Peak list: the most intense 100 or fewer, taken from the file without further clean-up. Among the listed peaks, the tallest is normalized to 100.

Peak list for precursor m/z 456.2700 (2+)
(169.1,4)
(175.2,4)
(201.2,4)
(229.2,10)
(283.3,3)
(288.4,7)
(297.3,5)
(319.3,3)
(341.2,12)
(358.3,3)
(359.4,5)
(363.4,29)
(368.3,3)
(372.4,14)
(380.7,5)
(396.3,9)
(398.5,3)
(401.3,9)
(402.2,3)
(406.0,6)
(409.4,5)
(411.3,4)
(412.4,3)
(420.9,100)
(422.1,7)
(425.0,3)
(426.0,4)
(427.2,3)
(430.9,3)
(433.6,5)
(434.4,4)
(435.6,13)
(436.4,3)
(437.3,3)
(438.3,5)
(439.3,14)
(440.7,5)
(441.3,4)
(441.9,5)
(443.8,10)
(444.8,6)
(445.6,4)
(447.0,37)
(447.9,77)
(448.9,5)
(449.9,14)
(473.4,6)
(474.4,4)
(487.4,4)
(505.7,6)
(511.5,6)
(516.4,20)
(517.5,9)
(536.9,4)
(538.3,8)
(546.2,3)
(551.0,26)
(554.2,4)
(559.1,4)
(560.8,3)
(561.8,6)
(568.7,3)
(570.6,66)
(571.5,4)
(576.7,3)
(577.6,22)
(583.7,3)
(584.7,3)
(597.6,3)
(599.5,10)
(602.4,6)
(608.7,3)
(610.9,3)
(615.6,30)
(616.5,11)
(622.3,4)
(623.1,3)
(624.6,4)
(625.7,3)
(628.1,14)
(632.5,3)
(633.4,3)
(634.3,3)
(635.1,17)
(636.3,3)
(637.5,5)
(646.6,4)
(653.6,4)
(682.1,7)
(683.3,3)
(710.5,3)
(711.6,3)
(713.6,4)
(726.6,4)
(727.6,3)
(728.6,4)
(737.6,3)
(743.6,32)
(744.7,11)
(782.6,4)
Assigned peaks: 175.2 y1, 288.4 y2, 401.3 y3, 516.4 y4, 615.6 y5, 743.6 y6, 372.4 y6++, 420.9 y7++, 169.1 b2, 297.3 b3, 396.3 b4, 511.5 b5, 624.6 b6, 737.6 b7, 363.4 y6-H2O++, 447.0 p-H2O++, 402.2 y3 M+1, 517.5 y4 M+1, 616.5 y5 M+1, 744.7 y6 M+1
Suggested sequence: APQVDILR
Confidence: confident, 99%
PTMs: none; Elemental formula: C40H70N12O12; Monoisotopic mass: 910.5236 Da; Explained intensity: 38%; Bond coverage: 7 of 7

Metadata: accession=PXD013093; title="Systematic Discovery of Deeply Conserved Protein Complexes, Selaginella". Sample source (organism): Selaginella moellendorffii. Sample conditions: run type: fraction series; material: green tissue; extract: native protein extract, size exclusion chromatography; fraction: SEC fraction 23. Digestion protease: trypsin. Which instrument? Orbitrap Fusion Lumos. Low-resolution MS/MS; allow 0.5 m/z on fragment masses.